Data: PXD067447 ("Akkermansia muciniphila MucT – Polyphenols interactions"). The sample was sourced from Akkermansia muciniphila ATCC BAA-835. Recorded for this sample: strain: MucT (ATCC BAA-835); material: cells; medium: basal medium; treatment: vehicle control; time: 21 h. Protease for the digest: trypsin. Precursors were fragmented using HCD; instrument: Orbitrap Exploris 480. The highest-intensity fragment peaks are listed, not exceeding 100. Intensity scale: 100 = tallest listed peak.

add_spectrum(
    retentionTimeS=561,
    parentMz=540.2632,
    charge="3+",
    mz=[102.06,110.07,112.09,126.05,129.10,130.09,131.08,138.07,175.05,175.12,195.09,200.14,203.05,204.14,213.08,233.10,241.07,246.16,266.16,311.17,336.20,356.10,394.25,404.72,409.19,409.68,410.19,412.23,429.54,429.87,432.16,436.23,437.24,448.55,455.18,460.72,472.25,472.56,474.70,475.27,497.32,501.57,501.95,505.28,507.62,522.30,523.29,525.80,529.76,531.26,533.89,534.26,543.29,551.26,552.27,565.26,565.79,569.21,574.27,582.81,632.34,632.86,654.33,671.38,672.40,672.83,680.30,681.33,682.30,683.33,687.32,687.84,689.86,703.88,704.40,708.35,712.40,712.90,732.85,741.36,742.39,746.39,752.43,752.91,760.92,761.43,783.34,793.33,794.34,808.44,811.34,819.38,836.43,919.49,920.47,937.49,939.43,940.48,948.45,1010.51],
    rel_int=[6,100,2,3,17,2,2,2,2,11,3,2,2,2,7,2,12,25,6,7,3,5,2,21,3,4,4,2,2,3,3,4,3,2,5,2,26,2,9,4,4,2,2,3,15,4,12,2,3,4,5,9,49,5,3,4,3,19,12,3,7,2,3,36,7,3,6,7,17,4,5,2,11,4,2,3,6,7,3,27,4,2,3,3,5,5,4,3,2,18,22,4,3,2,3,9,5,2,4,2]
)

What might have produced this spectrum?
HCDVNIEHKAPEAR
Confidence: 99%

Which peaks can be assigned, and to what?
110.07 Imm-H; 543.29 y5; 671.38 y6; 741.36 y13++; 472.25 y4; 246.16 y2; 811.34 b7; 404.72 y7++; 569.21 b5; 808.44 y7; 682.30 b6; 574.27 b10++; 241.07 b2; 689.86 y12++; 175.12 y1; 534.26 parent-H2O+++; 474.70 b8++; 937.49 y8; 632.34 y11++; 213.08 a2; 266.16 int. HK; 102.06 Imm-E; 356.10 b3; 687.32 b12++; 565.26 b10-H2O++; 783.34 a7; 732.85 y13-NH3++; 582.81 y10++; 793.33 b7-H2O; 336.20 y6++; 112.09 Imm-R-NH3; 200.14 int. KA

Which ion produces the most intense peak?
The ion Imm-H gives the peak at m/z 110.07; it corresponds to the immonium ion of histidine.

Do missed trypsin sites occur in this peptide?
missed=1; after K9.

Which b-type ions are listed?
b2, b3, b5, b6, b7, b8, b10 and b12.

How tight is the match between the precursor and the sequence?
Expected m/z 540.2633; deviation -0.2 ppm.